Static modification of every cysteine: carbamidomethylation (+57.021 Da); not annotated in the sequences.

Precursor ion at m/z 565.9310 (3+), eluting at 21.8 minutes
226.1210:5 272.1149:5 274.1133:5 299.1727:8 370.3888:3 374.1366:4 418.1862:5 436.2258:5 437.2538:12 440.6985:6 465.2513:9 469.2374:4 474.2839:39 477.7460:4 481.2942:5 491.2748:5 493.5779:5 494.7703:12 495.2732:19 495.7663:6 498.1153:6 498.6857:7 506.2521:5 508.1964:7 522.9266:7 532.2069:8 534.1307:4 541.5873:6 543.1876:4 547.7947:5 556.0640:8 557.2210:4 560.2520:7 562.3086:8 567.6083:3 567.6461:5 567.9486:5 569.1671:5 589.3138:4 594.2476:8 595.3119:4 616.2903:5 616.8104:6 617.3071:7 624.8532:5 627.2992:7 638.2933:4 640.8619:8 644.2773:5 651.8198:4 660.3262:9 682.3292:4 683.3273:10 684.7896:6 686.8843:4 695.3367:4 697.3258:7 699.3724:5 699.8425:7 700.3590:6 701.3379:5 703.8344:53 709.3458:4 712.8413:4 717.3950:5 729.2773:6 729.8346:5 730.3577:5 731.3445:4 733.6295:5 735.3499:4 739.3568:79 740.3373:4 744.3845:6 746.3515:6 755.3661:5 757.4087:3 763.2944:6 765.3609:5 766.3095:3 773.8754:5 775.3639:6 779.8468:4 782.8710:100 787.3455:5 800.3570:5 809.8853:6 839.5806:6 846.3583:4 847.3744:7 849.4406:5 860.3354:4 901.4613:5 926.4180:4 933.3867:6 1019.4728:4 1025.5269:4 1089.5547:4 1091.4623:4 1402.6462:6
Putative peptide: MSASSDDERKDWIR (98%)
PTMs: none; Chemical formula: C69H110N22O26S; Precursor error: +1.7 ppm; Intensity explained: 42%; Cleavages seen: 9 of 13; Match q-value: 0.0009; Order not shown by the fragments: D6-E8, W12-R14
Ions assigned:
  782.8710 y13^2
  739.3568 y12^2
  703.8344 y11^2
  474.2839 y3
  437.2538 y6^2
  660.3262 y10^2
  617.3071 y9^2 M+1
  560.2520 p-17^3
  616.8104 y9^2
  730.3577 y12-18^2
  773.8754 y13-18^2
  717.3950 y5
  695.3367 y11-17^2
  651.8198 y10-17^2
  589.3138 y4

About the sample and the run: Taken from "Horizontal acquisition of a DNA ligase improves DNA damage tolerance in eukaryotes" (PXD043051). This sample is of Adineta vaga origin. Sample conditions: material: whole animal soluble protein extract. The digest was prepared with trypsin. These spectra were measured on timsTOF Pro.